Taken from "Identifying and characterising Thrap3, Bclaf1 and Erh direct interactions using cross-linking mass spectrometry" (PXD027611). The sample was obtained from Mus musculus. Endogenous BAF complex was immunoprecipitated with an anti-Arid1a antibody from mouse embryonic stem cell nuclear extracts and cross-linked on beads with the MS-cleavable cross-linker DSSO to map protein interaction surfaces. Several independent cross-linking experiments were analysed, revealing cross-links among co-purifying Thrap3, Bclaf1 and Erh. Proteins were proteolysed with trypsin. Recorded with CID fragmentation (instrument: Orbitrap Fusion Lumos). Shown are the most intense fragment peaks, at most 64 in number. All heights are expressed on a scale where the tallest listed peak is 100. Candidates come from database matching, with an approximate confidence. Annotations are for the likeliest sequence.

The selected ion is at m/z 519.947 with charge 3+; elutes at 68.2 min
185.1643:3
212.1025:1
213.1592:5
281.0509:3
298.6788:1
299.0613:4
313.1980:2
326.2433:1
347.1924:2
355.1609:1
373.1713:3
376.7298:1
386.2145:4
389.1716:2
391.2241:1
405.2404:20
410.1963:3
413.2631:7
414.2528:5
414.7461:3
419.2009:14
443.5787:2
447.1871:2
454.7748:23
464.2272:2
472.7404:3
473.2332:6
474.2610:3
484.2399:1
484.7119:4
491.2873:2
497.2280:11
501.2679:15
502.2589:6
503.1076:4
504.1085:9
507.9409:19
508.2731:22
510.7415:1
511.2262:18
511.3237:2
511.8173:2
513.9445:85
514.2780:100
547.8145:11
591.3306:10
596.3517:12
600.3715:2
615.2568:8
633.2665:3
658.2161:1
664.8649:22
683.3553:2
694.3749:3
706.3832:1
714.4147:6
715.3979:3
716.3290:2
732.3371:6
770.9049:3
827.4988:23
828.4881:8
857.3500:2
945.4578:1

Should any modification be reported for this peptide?
No modifications to list.

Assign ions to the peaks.
386.2145 = y3; 596.3517 = y5; 298.6788 = y5 2+; 376.7298 = y6 2+; 405.2404 = y7 2+; 454.7748 = y8 2+; 547.8145 = y9 2+; 591.3306 = y10 2+; 664.8649 = y11 2+; 443.5787 = y11 3+; 706.3832 = y12-H2O 2+; 212.1025 = b2-H2O; 447.1871 = b4-NH3; 633.2665 = b5-NH3; 732.3371 = b6-NH3; 945.4578 = b8-NH3; 472.7404 = b8-H2O 2+; 473.2332 = b8-NH3 2+; 683.3553 = b12-H2O 2+; 513.9445 = prec-H2O 3+; 313.1980 = int(VGR); 514.2780 = prec-H2O 3+ iso1

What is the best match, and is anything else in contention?
QTFSWVGRPLPNR
Conf.: confident, 99%